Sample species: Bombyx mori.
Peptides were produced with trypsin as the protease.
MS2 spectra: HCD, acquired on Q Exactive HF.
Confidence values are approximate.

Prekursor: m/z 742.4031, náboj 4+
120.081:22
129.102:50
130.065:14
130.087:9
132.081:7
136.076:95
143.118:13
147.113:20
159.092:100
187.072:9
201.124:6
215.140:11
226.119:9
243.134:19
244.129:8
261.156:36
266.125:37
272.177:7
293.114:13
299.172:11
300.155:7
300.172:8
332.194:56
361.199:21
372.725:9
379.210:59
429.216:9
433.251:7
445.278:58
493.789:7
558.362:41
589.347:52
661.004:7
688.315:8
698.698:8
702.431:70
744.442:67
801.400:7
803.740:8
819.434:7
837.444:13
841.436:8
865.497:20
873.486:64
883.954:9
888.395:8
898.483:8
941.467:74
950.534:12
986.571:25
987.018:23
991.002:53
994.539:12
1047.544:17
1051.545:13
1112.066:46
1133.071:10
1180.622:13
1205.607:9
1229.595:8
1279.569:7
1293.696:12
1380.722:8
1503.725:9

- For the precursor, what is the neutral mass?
  Computed: 2965.583 Da. Method: (m/z − 1.00728) × 4.

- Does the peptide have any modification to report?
  The answer is no.

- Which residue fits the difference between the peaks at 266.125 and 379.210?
  Gap: 113.085 | Match: leucine or isoleucine (L/I) | Residue mass: 113.084

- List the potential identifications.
  HQIPIIYEGELSKEEDVLEWLIANK
Conf.: 0.99
Could also be: nothing close

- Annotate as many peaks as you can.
  y1	147.113
y2	261.156
y3	332.194
y4	445.278
y5	558.362
y6	744.442
y6²⁺	372.725
y7	873.486
y8	986.571
y8²⁺	493.789
y14²⁺	837.444
y17²⁺	987.018
y19²⁺	1133.071
b2	266.125
b3	379.210
b5	589.347
b6	702.431
b7	865.497
b7²⁺	433.251
b8	994.539
b11	1293.696
b12	1380.722
b14²⁺	819.434
b15²⁺	883.954
b16²⁺	941.467
b17²⁺	991.002
b17³⁺	661.004
b18²⁺	1047.544
b18³⁺	698.698
b19²⁺	1112.066
b20³⁺	803.740
b21³⁺	841.436
y1-H2O	129.102
y1-NH3	130.087
y2-NH3	244.129
b3-H2O	361.199
EG internal	187.072
LS internal	201.124
EL-CO internal	215.140
EL internal	243.134
WL-CO internal	272.177
YE internal	293.114
IAN internal	299.172
GEL internal	300.155
WL internal	300.172
LEW internal	429.216
imm Y	136.076
imm W	159.092